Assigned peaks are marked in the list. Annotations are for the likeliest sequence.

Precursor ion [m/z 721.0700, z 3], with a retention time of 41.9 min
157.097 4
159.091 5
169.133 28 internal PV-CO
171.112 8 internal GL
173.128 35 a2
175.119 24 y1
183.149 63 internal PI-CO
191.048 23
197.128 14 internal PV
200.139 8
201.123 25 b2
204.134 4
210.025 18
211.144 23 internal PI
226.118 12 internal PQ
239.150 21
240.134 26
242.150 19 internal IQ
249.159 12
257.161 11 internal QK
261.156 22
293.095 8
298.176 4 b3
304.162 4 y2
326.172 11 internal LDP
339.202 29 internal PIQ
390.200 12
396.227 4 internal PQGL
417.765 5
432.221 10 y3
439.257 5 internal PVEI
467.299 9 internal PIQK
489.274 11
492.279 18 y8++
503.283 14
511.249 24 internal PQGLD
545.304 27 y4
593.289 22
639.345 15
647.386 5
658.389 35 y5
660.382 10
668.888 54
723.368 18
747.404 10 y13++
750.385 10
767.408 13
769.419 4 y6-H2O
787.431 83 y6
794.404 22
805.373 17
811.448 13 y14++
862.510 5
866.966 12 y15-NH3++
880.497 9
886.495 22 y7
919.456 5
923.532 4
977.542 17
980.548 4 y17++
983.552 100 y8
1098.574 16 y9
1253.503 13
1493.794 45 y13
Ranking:
  ISPIQKPQGLDPVEILQER selected as M+1, strong, 90%
Modified residues: none | Elemental formula: C96H162N26O30 | Protein: SWI/SNF-related matrix-associated actin-dependent regulator of chromatin subfamily A member 2 (SMARCA2, P51531) | Location: 328-346 | Measured neutral mass: 2160.188 Da (M+1 peak) | Stretches of unproven order: I1-S2, I4-Q5, P7-L10

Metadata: This sample is of Homo sapiens origin. Pilot study comparing proteomics quantification strategies (label-free, tandem mass tag labelling and data-independent acquisition) on lung squamous cell carcinomas and adjacent lung tissues. This dataset is the label-free arm: four tumour and four adjacent non-tumour tissue samples, each split into 12 basic reversed-phase fractions and injected in duplicate. The sample: material: lung tissue; clinical group: lung squamous cell carcinoma tumor; method: label-free LC-MS/MS, Q Exactive, basic reversed-phase fractionation; fraction: bRPLC fraction 01. Proteins were digested with trypsin. Spectra were acquired by HCD fragmentation.